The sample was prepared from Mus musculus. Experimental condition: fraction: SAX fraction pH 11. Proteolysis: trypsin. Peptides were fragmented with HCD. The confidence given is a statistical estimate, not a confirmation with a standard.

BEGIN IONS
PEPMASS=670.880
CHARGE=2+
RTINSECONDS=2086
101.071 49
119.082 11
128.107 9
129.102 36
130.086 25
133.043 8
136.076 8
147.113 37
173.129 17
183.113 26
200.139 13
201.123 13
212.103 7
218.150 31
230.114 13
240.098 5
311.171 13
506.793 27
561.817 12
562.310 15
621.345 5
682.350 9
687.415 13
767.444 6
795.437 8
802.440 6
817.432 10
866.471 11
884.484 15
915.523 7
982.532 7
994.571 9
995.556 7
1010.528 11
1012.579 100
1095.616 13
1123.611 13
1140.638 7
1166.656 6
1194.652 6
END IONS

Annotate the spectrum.
147.113 = y1; 218.150 = y2; 687.415 = y6; 802.440 = y7; 915.523 = y8; 1012.579 = y9; 506.793 = y9++; 1140.638 = y10; 621.345 = y11++; 201.123 = b2; 1010.528 = b9; 1123.611 = b10; 562.310 = b10++; 1194.652 = b11; 129.102 = y1-H2O; 130.086 = y1-NH3; 200.139 = y2-H2O; 994.571 = y9-H2O; 995.556 = y9-NH3; 561.817 = y10-H2O++; 183.113 = b2-H2O; 311.171 = b3-H2O; 173.129 = a2; 982.532 = a9; 1095.616 = a10; 1166.656 = a11; 212.103 = int TQ-H2O; 230.114 = int TQ; 682.350 = int PLDREA; 101.071 = imm(Q)

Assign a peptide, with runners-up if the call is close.
VTQPLDREAIAK, 99%

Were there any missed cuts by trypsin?
Missed sites: 1, after R7.

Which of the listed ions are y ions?
y1, y2, y6, y7, y8, y9, y10 and y11.